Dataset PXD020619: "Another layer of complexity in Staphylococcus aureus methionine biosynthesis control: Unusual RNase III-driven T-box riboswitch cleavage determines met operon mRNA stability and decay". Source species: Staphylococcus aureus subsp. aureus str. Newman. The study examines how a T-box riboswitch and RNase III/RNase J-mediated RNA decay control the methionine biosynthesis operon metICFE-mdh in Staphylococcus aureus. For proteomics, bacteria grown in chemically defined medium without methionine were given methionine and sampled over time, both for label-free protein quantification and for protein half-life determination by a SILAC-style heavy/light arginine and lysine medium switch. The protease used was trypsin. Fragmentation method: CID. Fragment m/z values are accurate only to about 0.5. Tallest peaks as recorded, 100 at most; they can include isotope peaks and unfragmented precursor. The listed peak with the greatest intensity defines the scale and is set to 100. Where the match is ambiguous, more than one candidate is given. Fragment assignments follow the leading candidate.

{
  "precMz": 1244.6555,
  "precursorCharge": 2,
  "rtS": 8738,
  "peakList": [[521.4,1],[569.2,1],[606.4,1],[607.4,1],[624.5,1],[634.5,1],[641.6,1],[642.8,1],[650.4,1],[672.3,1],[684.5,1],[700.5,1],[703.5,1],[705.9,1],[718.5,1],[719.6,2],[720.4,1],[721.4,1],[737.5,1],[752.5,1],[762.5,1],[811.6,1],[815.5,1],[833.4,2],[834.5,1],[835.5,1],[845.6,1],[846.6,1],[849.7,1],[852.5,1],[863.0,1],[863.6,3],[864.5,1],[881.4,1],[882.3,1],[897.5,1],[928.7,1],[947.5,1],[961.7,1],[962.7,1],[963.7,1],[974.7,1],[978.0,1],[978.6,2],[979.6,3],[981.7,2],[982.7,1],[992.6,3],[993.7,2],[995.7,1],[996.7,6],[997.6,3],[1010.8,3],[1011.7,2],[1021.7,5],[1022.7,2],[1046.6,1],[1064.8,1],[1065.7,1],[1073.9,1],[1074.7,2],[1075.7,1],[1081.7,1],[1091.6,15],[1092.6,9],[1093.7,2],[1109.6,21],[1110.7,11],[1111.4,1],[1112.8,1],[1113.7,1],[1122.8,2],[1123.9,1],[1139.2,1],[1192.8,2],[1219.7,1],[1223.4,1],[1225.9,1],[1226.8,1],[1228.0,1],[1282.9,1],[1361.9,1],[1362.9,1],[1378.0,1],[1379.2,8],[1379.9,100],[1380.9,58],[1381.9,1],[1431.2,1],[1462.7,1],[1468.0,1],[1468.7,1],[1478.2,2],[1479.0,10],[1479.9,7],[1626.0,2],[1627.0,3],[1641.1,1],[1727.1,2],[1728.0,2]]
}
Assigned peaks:
  1021.7 y9
  1122.8 y10 +T
  1379.9 y12 +PC(+57.02)
  1479.0 y13 +V
  1626.0 y14 +F
  863.6 b7
  1010.8 b8 +F
  1109.6 b9 +V
  992.6 b8-H2O
  1091.6 b9-H2O
  864.5 b7 isotope
  1011.7 b8 isotope
  1022.7 y9 isotope
  1110.7 b9 isotope
  1123.9 y10 isotope
  1380.9 y12 isotope
  1479.9 y13 isotope
Shortlist:
1. LYIDEQTFVPC(+57.02)TPLGIMEILK(+8.01) (90%)
Molecular formula: C108[13C]6H182N22[15N]2O33S2
Error: +3.2 ppm
Bond coverage: 5 of 20
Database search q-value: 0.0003
Order not shown by the fragments: L1-T7, P10-C11, P13-K21